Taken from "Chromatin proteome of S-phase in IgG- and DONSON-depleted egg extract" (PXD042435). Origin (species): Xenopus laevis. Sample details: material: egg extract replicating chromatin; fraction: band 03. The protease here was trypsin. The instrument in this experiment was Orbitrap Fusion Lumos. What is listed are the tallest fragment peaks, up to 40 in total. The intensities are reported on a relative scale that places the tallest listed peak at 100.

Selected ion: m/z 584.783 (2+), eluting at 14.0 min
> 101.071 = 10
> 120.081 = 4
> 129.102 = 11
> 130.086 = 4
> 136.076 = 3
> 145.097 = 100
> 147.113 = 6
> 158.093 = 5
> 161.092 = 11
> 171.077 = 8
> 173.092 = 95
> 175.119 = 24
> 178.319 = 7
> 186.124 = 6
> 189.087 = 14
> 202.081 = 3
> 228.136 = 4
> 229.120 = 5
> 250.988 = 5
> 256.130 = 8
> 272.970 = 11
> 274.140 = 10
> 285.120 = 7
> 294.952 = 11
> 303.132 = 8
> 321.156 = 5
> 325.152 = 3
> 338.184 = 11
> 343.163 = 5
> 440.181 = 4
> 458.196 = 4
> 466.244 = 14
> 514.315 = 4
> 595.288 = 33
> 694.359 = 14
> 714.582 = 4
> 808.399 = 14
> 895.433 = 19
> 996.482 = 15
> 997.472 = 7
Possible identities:
* TATSNVEQYR	99%
Mods: none
Calculated mass: 1167.5520 Da
Intensity explained: 82%
Cleavages seen: 8 of 9
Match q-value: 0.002
Residues whose order the peaks leave open: T1-A2
Labelled peaks: 145.097 -> a_2, 173.092 -> b_2, 595.288 -> y_4, 175.119 -> y_1, 895.433 -> y_7, 996.482 -> y_8, 189.087 -> int. TS, 808.399 -> y_6, 694.359 -> y_5, 466.244 -> y_3, 161.092 -> int. TS-CO, 338.184 -> y_2, 274.140 -> b_3, 101.071 -> imm Q, 256.130 -> b_3-H2O, 303.132 -> int. TSN, 171.077 -> int. TS-H2O, 285.120 -> int. TSN-H2O, 343.163 -> b_4-H2O, 321.156 -> y_2-NH3, 229.120 -> int. VE, 158.093 -> y_1-NH3, 458.196 -> b_5-NH3, 136.076 -> imm Y